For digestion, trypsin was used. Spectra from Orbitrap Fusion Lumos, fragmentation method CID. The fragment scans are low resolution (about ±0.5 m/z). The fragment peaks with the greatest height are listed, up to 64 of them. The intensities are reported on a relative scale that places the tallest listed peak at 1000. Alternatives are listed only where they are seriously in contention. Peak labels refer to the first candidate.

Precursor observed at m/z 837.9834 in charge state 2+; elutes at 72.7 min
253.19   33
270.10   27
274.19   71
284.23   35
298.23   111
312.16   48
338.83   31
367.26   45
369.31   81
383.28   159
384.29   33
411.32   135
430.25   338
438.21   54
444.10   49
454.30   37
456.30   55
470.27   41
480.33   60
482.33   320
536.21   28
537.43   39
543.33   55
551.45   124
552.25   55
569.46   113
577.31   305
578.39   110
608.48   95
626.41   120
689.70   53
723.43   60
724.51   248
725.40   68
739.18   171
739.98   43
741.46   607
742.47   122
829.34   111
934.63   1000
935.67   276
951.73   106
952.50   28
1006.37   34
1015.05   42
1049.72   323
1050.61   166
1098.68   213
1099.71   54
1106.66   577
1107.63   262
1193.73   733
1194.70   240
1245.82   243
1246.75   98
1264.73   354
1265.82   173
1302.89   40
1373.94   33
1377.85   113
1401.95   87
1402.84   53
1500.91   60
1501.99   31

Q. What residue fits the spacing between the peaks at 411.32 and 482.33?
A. Delta = 71.01; match: alanine (A) (residue mass 71.04).

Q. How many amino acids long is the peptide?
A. A total of 16 residues.

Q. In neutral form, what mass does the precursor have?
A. Neutral mass = 2 × (m/z − 1.00728) = 1673.952 Da.

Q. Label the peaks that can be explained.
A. 274.19 is y2, 298.23 is b3, 383.28 is a4, 411.32 is b4, 430.25 is y4, 454.30 is a5, 482.33 is b5, 551.45 is b6-H2O, 569.46 is b6, 577.31 is y5, 578.39 is y5 isotope, 608.48 is b7-H2O, 626.41 is b7, 723.43 is b8-H2O, 724.51 is y6, 725.40 is y6 isotope, 739.18 is y14++, 741.46 is b8, 742.47 is b8 isotope, 829.34 is p-H2O++, 934.63 is y8, 935.67 is y8 isotope, 951.73 is b10, 1049.72 is y9, 1050.61 is y9 isotope, 1098.68 is b11, 1099.71 is b11 isotope, 1106.66 is y10, 1107.63 is y10 isotope, 1193.73 is y11, 1194.70 is y11 isotope, 1245.82 is b12, 1264.73 is y12, 1265.82 is y12 isotope, 1302.89 is b13, 1377.85 is y13, 1401.95 is b14, 1402.84 is b14 isotope, 1500.91 is b15, 1501.99 is b15 isotope

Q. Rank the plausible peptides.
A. VVVIASGDPLFFGVVR (confident, 99%)